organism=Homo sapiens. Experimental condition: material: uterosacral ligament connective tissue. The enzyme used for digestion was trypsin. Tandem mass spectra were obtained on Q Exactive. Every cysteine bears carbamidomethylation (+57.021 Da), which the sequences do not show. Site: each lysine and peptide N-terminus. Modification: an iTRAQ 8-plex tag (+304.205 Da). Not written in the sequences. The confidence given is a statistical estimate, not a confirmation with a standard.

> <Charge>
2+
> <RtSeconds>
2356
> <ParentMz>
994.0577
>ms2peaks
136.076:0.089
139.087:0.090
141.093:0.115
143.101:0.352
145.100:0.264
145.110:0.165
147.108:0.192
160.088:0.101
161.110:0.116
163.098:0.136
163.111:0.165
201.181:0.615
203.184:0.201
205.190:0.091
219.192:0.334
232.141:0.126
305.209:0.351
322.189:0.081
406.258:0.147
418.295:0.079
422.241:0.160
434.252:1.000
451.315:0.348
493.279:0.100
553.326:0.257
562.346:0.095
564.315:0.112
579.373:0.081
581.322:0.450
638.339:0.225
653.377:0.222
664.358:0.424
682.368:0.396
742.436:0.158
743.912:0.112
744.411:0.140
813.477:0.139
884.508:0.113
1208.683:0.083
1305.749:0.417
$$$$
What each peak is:
* 136.076 = Imm-Y
* 305.209 = whole tag
* 406.258 = a1
* 422.241 = int PPVQ
* 434.252 = b1
* 451.315 = y1
* 553.326 = a2
* 562.346 = y2-17
* 564.315 = int PPVQAA
* 579.373 = y2
* 581.322 = b2
* 653.377 = y9^2+
* 664.358 = b3-18
* 682.368 = b3
* 742.436 = y3
* 813.477 = y4
* 884.508 = y5
* 1208.683 = y8
* 1305.749 = y9
Sequences that fit:
#1 EFTPPVQAAYQK (firm)
Elemental formula: C78[13C]14H143N21[15N]2O25
Calculated monoisotopic mass: 1986.1036 Da
Error: -1.4 ppm
Intensity explained: 57%
Bonds covered: 9 of 11
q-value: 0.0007
Protein's organism: Homo sapiens